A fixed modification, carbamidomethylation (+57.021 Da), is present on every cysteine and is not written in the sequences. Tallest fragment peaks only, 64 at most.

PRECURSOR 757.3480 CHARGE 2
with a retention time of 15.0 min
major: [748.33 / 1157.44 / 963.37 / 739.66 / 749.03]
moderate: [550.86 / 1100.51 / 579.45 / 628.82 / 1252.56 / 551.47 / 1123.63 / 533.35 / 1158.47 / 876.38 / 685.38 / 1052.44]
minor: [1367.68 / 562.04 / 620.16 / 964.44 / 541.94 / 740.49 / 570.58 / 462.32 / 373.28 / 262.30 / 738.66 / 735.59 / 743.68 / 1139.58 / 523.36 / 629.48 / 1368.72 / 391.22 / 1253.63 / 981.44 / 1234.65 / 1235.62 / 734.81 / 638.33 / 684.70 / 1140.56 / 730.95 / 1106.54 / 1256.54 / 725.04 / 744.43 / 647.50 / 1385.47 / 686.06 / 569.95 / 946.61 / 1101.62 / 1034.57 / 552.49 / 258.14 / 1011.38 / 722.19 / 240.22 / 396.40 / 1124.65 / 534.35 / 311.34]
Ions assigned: 748.33: precursor-H2O++, 1157.44: y(11), 963.37: y(9), 550.86: y(10)++, 1100.51: y(10), 579.45: y(11)++, 628.82: y(12)++, 1252.56: b(13), 551.47: b(6), 1123.63: b(12), 533.35: y(5) or b(6)-H2O, 1158.47: y(11) M+1, 876.38: y(8), 685.38: y(13)++, 1052.44: b(11), 1367.68: b(14), 541.94: y(10)-H2O++, 462.32: y(4), 373.28: y(3)-H2O, 262.30: y(2), 1139.58: y(11)-H2O, 523.36: a(6), 1368.72: b(14) M+1, 391.22: y(3), 1253.63: b(13) M+1, 981.44: b(10), 1234.65: b(13)-H2O, 638.33: b(7), 1106.54: b(12)-NH3, 1256.54: y(12), 647.50: y(6), 1101.62: y(10) M+1, 1034.57: b(11)-H2O, 552.49: b(6) M+1, 258.14: b(3), 240.22: b(3)-H2O, 396.40: b(5)-H2O, 1124.65: b(12) M+1
Proposed peptide: GSLVGHSDNNAAEDK
Certainty: confident, 99%
Modifications: none
Molecular formula: C60H96N20O26
Calculated monoisotopic mass: 1512.6805 Da
Precursor error: +0.6 ppm
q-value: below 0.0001
Order taken from the database: G1-S2, D8-N9

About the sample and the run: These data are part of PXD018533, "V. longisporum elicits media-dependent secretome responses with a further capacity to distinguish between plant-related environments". Sample source (organism): Verticillium longisporum. Sample conditions: strain: Vl43; material: culture supernatant (exoproteome); medium: simulated xylem medium; time: 4 days in test medium after 4 days pre-culture. Digestion protease: trypsin. Instrument used: LTQ Orbitrap Velos. Fragmentation used: CID. MS2 resolution: low (0.5 m/z tolerance).